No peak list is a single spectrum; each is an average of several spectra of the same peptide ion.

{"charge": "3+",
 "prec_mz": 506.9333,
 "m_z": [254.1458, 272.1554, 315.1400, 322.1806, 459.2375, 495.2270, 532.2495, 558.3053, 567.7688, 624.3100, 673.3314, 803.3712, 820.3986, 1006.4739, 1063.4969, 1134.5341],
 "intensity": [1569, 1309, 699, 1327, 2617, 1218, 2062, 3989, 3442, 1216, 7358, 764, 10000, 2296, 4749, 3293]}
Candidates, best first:
1) LSALAGWFDVHFR	99%
Modified residues: none
Elemental formula: C73H103N19O17
Theoretical neutral mass: 1517.7779 Da
Matched intensity: 100%
Cleavages seen: 9 of 12
Peak annotations: y2 322.1806, y3 459.2375, y4 558.3053, y5 673.3314, y6 820.3986, y7 1006.4739, y8 1063.4969, y8^2+ 532.2495, y9 1134.5341, y9^2+ 567.7688, y10^2+ 624.3100, b3 272.1554, y6-NH3 803.3712, y7-NH3^2+ 495.2270, b3-H2O 254.1458, int(AGW) 315.1400

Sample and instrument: The sample was obtained from Zea mays. The spectra were recorded with CID fragmentation.